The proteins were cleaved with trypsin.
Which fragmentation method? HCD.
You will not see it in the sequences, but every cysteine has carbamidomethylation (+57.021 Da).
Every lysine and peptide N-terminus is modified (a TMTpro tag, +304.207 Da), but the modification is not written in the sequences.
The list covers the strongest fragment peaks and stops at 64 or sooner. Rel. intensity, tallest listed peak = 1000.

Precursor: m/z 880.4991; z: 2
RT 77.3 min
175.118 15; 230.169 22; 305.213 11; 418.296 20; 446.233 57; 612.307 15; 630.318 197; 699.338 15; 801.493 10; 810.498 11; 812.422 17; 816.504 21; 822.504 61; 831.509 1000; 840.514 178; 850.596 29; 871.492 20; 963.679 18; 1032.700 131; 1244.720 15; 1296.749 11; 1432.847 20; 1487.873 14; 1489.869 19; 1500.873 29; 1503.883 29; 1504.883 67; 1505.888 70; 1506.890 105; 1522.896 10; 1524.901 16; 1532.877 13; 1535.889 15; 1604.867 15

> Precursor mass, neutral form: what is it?
Mass (neutral) 1758.984 Da, computed as (m/z − 1.00728) × 2.

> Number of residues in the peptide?
The peptide has 10 residues.

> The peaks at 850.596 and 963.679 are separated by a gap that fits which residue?
Observed 113.083, residue mass 113.084, matched to leucine or isoleucine (L/I).

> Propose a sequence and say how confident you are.
LKLS(ph)PSPSSR
Confidence: 99%

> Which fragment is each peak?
{"p-H3PO4++": 831.509, "y6": 630.318, "b4-H3PO4": 1032.700, "y4": 446.233, "b2": 850.596, "p-H2O++": 871.492, "b1": 418.296, "b3": 963.679, "y8-H3PO4": 812.422, "y7-H3PO4": 699.338, "y9-H3PO4": 1244.720, "y1": 175.118, "y6-H2O": 612.307, "whole tag": 305.213, "b6-H2O": 1296.749}

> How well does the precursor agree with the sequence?
Using the theoretical m/z of 880.5018, one obtains an error of -3.1 ppm.

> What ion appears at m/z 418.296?
The m/z 418.296 peak is b1, meaning the first residue (L), charge 1+.

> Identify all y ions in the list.
y1, y4 and y6.